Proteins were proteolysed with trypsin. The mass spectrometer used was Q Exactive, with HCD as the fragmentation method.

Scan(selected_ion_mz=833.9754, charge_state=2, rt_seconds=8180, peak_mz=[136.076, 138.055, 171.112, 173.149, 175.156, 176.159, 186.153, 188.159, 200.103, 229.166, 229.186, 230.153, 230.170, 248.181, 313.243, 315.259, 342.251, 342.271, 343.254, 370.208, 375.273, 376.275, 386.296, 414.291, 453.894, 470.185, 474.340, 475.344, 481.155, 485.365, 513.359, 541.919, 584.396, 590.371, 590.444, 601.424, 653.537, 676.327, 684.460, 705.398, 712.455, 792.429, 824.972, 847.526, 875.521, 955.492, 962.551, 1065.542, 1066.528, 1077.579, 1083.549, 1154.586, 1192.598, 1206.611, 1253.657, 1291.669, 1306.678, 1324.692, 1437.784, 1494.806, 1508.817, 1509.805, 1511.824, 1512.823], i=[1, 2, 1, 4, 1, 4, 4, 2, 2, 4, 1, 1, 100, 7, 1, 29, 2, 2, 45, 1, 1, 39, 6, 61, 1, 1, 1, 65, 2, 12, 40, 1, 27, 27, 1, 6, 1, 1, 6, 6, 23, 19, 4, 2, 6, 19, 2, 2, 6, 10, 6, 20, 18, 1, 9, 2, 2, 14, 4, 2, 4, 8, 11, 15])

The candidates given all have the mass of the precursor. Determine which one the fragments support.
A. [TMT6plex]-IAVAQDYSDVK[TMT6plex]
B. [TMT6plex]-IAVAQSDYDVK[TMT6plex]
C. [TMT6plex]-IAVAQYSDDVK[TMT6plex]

The answer is C, [TMT6plex]-IAVAQYSDDVK[TMT6plex]. Looking at matched b and y ions, we get 16 for A, 16 for B and 20 for C.

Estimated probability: 99%
Ion assignments:
- 230.170: tag ion
- 475.344: y2
- 414.291: b2
- 343.254: b1
- 513.359: b3
- 376.275: y1
- 315.259: a1
- 590.371: y3
- 584.396: b4
- 712.455: b5
- 1154.586: y8
- 792.429: y5
- 955.492: y6
- 1192.598: b9
- 1324.692: y10
- 485.365: a3
- 1077.579: b8
- 1253.657: y9
- 705.398: y4
- 875.521: b6
- 1066.528: y7-17
- 1083.549: y7
- 684.460: a5
- 386.296: a2
- 824.972: parent-18^2
- 1291.669: b10
- 481.155: int. YSDD
- 200.103: int. AQ
- 847.526: a6
- 1065.542: y7-18
- 1306.678: y10-18
- 962.551: b7
- 171.112: int. AV
- 370.208: int. AVAQ
- 136.076: Y immonium